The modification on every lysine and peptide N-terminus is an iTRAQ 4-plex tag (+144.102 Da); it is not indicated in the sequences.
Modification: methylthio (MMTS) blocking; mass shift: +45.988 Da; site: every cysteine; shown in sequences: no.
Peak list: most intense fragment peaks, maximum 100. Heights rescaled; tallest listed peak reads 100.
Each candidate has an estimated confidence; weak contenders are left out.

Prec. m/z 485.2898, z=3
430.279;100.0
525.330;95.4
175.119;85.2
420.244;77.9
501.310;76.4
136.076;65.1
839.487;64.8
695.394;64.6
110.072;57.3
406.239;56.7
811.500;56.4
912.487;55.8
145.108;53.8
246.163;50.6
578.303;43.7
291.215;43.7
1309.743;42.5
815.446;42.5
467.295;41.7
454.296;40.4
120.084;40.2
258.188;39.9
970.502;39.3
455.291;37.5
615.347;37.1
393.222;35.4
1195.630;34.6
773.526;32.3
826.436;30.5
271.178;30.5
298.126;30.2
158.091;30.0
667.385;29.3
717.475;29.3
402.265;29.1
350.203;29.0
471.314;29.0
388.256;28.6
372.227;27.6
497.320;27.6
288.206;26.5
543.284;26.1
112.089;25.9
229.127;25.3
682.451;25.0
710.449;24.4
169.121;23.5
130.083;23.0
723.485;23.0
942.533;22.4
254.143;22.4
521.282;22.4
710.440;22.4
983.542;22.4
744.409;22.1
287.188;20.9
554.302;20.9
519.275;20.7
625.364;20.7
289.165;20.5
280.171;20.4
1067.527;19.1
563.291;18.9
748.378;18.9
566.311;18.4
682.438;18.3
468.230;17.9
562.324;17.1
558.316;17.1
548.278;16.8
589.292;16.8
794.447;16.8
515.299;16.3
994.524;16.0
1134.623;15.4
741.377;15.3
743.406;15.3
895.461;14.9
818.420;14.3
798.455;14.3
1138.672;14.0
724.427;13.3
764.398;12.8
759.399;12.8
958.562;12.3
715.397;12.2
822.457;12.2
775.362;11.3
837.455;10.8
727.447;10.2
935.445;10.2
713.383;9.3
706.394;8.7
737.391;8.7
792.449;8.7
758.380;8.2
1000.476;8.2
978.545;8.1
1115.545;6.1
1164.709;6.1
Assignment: LGRAPAEMPVIR, firm, 99%
Theoretical neutral mass: 1452.8357 Da; Cleavages seen: 7 of 11; Precursor neutral mass: 1452.848 Da; Order not fixed by the main ion series: L1-R3, M8-V10
Assignments: tag ion (145.108), y1-NH3 (158.091), y1 (175.119), y2-NH3 (271.178), y2 (288.206), b7(2+) (420.244), b3-NH3 (454.296), y4-NH3 (467.295), b3 (471.314), b4-NH3 (525.330), a6 (682.451), b6 (710.440), y6 (744.409), y7 (815.446), b7-NH3 (822.457), b7 (839.487), y8-NH3 (895.461), y8 (912.487), y9 (983.542)

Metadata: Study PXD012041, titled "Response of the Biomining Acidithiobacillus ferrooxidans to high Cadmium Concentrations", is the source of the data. Sample from Acidithiobacillus ferrooxidans ATCC 53993. Sample details: strain: ATCC 53993; material: cells; itraq mix: control (114), adapted to 100 mM CdSO4 (115), 60 min shock in 75 mM CdSO4 (116). Proteolysis: trypsin. Analysis was carried out on TripleTOF 5600.